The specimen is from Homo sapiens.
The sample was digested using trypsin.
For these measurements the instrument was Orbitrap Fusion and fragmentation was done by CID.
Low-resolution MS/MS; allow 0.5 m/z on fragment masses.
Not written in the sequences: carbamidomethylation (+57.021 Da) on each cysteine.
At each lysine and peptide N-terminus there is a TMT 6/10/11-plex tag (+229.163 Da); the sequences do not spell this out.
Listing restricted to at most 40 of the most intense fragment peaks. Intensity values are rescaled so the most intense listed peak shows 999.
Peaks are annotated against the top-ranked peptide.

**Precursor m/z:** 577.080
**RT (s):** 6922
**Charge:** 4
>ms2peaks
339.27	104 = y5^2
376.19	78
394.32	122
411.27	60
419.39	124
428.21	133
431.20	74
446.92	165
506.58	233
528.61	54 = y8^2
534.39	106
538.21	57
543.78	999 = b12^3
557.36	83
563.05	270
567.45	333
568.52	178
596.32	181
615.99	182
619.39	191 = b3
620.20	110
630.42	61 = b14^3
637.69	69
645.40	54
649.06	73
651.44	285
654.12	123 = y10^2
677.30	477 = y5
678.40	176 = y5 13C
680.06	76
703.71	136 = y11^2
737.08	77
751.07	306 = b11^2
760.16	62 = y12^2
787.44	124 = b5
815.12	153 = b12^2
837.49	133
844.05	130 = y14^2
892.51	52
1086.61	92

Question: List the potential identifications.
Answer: YLLPAIVHINHQPYLER
Estimated confidence: confident, 99%

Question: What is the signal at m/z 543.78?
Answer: The signal at m/z 543.78 is annotated b12^3: the first 12 residues (YLLPAIVHINHQ), charge 3+.

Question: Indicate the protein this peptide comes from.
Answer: Probable ATP-dependent RNA helicase DDX17 (DDX17, Q92841), residues 225 to 241.